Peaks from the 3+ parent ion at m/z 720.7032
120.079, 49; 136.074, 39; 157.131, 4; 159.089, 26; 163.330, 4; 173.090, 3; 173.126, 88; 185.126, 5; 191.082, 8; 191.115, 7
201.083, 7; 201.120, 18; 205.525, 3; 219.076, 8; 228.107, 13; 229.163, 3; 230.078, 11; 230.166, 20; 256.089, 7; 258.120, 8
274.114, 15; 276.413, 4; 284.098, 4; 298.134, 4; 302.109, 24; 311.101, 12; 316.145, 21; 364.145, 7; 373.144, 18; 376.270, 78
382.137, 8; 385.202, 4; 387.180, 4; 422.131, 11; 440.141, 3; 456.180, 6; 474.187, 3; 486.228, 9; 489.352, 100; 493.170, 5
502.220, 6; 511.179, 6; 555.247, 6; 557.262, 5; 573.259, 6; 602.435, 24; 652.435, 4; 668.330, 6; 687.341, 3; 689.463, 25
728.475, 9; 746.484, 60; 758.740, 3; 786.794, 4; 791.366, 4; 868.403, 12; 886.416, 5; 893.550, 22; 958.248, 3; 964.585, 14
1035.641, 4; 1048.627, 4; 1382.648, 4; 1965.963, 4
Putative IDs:
* TVDWALAEYM[Oxidation]AFGSLLK[TMT6plex] 99%
Modifications: oxidation on M10 and a TMT 6/10/11-plex tag on K17; Elemental formula: C98[13C]4H155N20[15N]O28S; Theoretical neutral mass: 2159.1176 Da; Explained intensity: 87%; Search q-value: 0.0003; Neutral mass: 2159.088 Da
Assigned peaks: 120.079 = immonium F, 136.074 = immonium Y, 157.131 = int AL-CO, 159.089 = immonium W, 173.090 = int AE-CO, 173.126 = a2, 185.126 = int AL, 191.082 = int M[Oxidation]A-CO, 201.083 = int AE, 201.120 = b2, 219.076 = int M[Oxidation]A, 230.166 = intact tag, 258.120 = int WA, 274.114 = int DW-CO, 298.134 = b3-H2O, 302.109 = int DW, 311.101 = int YM[Oxidation], 316.145 = b3, 364.145 = int AEY, 373.144 = int DWA, 376.270 = y1, 382.137 = int YM[Oxidation]A, 385.202 = int ALAE, 422.131 = int EYM[Oxidation]-H2O, 440.141 = int EYM[Oxidation], 486.228 = int DWAL, 489.352 = y2, 502.220 = b4, 511.179 = int AEYM[Oxidation], 555.247 = b5-H2O, 573.259 = b5, 602.435 = y3, 668.330 = b6-H2O, 689.463 = y4, 728.475 = y5-H2O, 746.484 = y5, 868.403 = b8-H2O, 886.416 = b8, 893.550 = y6, 964.585 = y7

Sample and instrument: Species: Mus musculus. Recorded for this sample: run type: fraction series; material: striatum; mixed conditions: vehicle + L-dopa and sitagliptin + L-dopa; fraction: fraction 09. Digestion was done with trypsin. Fragmentation: HCD; instrument: Orbitrap Exploris 240.